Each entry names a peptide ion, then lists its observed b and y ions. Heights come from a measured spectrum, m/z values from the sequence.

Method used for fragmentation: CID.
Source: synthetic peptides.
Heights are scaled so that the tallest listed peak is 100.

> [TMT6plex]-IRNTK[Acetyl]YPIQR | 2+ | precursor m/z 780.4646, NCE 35
303.178 7 [y2]
343.254 12 [b1]
416.262 7 [y3]
423.745 1 [y6^2]
442.779 12 [b5^2]
474.269 3 [y7^2]
499.355 18 [b2]
513.314 37 [y4]
524.311 33 [b6^2]
531.291 8 [y8^2]
572.837 49 [b7^2]
609.341 28 [y9^2]
613.398 16 [b3]
629.379 38 [b8^2]
676.378 29 [y5]
693.409 100 [b9^2]
714.446 20 [b4]
846.483 17 [y6]
884.552 26 [b5]
947.531 28 [y7]
1047.615 75 [b6]
1061.574 29 [y8]
1144.668 5 [b7]
1217.675 10 [y9]
1257.752 24 [b8]
1385.810 88 [b9]

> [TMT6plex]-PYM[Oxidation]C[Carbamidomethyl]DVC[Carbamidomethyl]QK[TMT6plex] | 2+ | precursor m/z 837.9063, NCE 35
376.276 15 [y1]
490.286 13 [b2]
504.334 10 [y2]
637.322 5 [b3]
664.365 18 [y3]
674.798 2 [y8^2]
763.433 100 [y4]
797.352 47 [b4]
878.460 11 [y5]
912.379 37 [b5]
1011.448 9 [b6]
1038.491 15 [y6]
1171.478 6 [b7]
1185.526 5 [y7]
1299.537 7 [b8]
1348.590 1 [y8]

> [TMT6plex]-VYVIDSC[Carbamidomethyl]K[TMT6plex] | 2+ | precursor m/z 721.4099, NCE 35
329.239 27 [b1]
376.276 19 [y1]
475.763 2 [y6^2]
492.302 31 [b2]
536.306 7 [y2]
557.294 1 [y7^2]
591.370 38 [b3]
623.338 100 [y3]
704.454 27 [b4]
738.365 25 [y4]
819.481 86 [b5]
851.449 38 [y5]
906.513 5 [b6]
950.518 21 [y6]
1066.544 7 [b7]
1113.581 52 [y7]

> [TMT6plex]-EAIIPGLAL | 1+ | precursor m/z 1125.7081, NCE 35
359.213 7 [b1]
430.250 19 [b2]
470.297 4 [y5]
543.334 46 [b3]
583.381 2 [y6]
656.418 100 [b4]
753.471 2 [b5]
810.492 5 [b6]
923.576 27 [b7]
994.613 25 [b8]

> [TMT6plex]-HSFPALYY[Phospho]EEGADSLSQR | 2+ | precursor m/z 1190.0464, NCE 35
367.229 14 [b1]
390.210 7 [y3]
454.261 19 [b2]
503.294 6 [y4]
546.252 4 [y10^2]
590.326 100 [y5]
601.330 54 [b3]
667.767 1 [y11^2]
698.382 5 [b4]
705.353 9 [y6]
709.323 1 [b9^2]
749.298 5 [y12^2]
769.419 24 [b5]
773.844 8 [b10^2]
776.390 6 [y7]
802.355 6 [b11^2]
805.840 3 [y13^2]
833.411 43 [y8]
837.874 4 [b12^2]
841.359 6 [y14^2]
882.503 30 [b6]
889.885 12 [y15^2]
895.387 5 [b13^2]
938.903 6 [b14^2]
962.454 18 [y9]
963.419 14 [y16^2]
995.445 6 [b15^2]
1006.935 8 [y17^2]
1038.961 9 [b16^2]
1045.567 25 [b7]
1091.496 22 [y10]
1102.991 17 [b17^2]
1288.596 10 [b8]
1334.526 15 [y11]
1417.639 12 [b9]
1497.589 17 [y12]
1546.682 19 [b10]
1603.703 5 [b11]
1610.673 15 [y13]
1674.740 9 [b12]
1681.711 21 [y14]
1778.763 51 [y15]
1789.767 44 [b13]
1925.832 11 [y16]
1989.883 4 [b15]

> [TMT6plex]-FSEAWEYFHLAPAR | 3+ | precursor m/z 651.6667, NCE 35
343.209 28 [y3]
377.239 4 [b1]
406.232 8 [y7^2]
414.246 82 [y4]
464.271 2 [b2]
487.764 25 [y8^2]
527.330 100 [y5]
552.285 5 [y9^2]
593.313 19 [b3]
664.389 100 [y6]
680.844 4 [y11^2]
713.835 64 [b9^2]
770.377 45 [b10^2]
788.881 7 [y13^2]
805.896 31 [b11^2]
811.457 31 [y7]
850.430 22 [b5]
854.422 3 [b12^2]
889.941 1 [b13^2]
974.521 16 [y8]
979.472 57 [b6]
1103.563 5 [y9]
1142.536 30 [b7]
1289.643 36 [y10]

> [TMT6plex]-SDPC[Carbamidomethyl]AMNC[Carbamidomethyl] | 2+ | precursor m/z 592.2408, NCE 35
179.048 8 [y1]
293.091 55 [y2]
317.202 2 [b1]
424.132 27 [y3]
432.229 14 [b2]
495.169 13 [y4]
529.282 1 [b3]
689.313 17 [b4]
752.252 10 [y6]
760.350 52 [b5]
867.279 1 [y7]
891.390 100 [b6]
1005.433 36 [b7]

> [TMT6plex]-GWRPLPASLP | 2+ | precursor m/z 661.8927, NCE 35
420.258 2 [b5^2]
468.784 2 [b6^2]
473.271 1 [b2]
484.277 1 [y5]
504.303 5 [b7^2]
547.819 61 [b8^2]
604.361 100 [b9^2]
629.372 4 [b3]
839.509 4 [b5]
1007.599 3 [b7]
1094.631 11 [b8]
1207.715 10 [b9]

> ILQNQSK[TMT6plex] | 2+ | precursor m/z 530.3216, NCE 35
227.175 14 [b2]
353.208 4 [y4^2]
355.234 22 [b3]
376.276 66 [y1]
417.238 92 [y5^2]
463.308 100 [y2]
469.277 26 [b4]
473.780 60 [y6^2]
591.366 18 [y3]
597.336 40 [b5]
684.367 18 [b6]
705.409 60 [y4]
833.468 30 [y5]

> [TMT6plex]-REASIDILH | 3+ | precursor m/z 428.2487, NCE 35
156.077 28 [y1]
258.161 1 [b2^2]
269.161 2 [y2]
349.198 1 [y6^2]
382.245 6 [y3]
384.716 2 [y7^2]
386.271 1 [b1]
393.737 2 [b5^2]
451.251 45 [b6^2]
497.272 1 [y4]
507.793 44 [b7^2]
564.335 100 [b8^2]
1014.578 4 [b7]